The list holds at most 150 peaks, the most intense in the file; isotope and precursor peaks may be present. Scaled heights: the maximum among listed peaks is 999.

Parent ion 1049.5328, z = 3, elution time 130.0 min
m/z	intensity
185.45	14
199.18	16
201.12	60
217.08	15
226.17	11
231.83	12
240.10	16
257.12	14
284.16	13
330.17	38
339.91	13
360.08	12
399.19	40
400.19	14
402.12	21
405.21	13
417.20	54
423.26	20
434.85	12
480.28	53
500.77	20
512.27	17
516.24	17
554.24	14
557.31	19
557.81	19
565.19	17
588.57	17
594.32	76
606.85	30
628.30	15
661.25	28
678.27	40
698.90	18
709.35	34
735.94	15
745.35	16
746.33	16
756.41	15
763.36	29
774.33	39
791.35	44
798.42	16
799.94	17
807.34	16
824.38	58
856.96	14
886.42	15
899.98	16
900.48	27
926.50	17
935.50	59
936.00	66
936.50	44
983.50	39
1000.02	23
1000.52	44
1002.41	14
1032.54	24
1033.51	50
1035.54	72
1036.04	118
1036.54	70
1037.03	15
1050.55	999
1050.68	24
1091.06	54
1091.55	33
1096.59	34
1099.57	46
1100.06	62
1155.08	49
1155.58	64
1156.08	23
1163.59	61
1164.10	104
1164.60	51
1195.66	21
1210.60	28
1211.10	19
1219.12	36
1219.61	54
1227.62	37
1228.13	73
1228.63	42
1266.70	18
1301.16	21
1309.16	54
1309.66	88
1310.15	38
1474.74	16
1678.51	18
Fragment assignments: 1000.52 (y8), 500.77 (y8^2+), 557.31 (y9^2+), 606.85 (y10^2+), 698.90 (y12^2+), 899.98 (y16^2+), 935.50 (y17^2+), 1000.02 (y18^2+), 1035.54 (y19^2+), 1099.57 (y20^2+), 1163.59 (y21^2+), 1227.62 (y22^2+), 1309.16 (y23^2+), 201.12 (b2), 417.20 (b4), 798.42 (y6-17), 983.50 (y8-17), 1096.59 (y9-17), 1195.66 (y10-17), 1266.70 (y11-17), 926.50 (y17-18^2+), 1091.06 (y20-17^2+), 1155.08 (y21-17^2+), 1219.12 (y22-17^2+), 284.16 (b3-18), 399.19 (b4-18), 512.27 (b5-18), 217.08 (int(TD)), 257.12 (int(QQ)), 330.17 (int(ITD)), 405.21 (int(LYQ)), 400.19 (b4-18 13C), 557.81 (y9^2+ 13C), 900.48 (y16^2+ 13C), 936.00 (y17^2+ 13C), 936.50 (y17^2+ 13C2), 1036.04 (y19^2+ 13C), 1036.54 (y19^2+ 13C2), 1091.55 (y20-17^2+ 13C), 1100.06 (y20^2+ 13C), 1155.58 (y21-17^2+ 13C), 1156.08 (y21-17^2+ 13C2), 1164.10 (y21^2+ 13C), 1164.60 (y21^2+ 13C2), 1219.61 (y22-17^2+ 13C), 1228.13 (y22^2+ 13C), 1228.63 (y22^2+ 13C2), 1309.66 (y23^2+ 13C), 1310.15 (y23^2+ 13C2)
Peptide: SITDLYQQQAEASNSNLAVINAENQLRR (almost certain)
PTMs: none; Molecular formula: C131H216N42O48; Precursor mass error: +0.4 ppm; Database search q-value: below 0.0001; Measured neutral mass: 3145.577 Da; Residues the ladder does not order: S1-I2, T3-D4, S13-N16, L17-A18, N21-R28

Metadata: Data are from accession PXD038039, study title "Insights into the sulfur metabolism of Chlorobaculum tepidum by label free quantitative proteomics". This one is from Chlorobaculum tepidum TLS. Conditions of this sample: material: whole cell lysate; time: 40 hours post incubation. The proteins underwent trypsin digestion. Frag. method: HCD.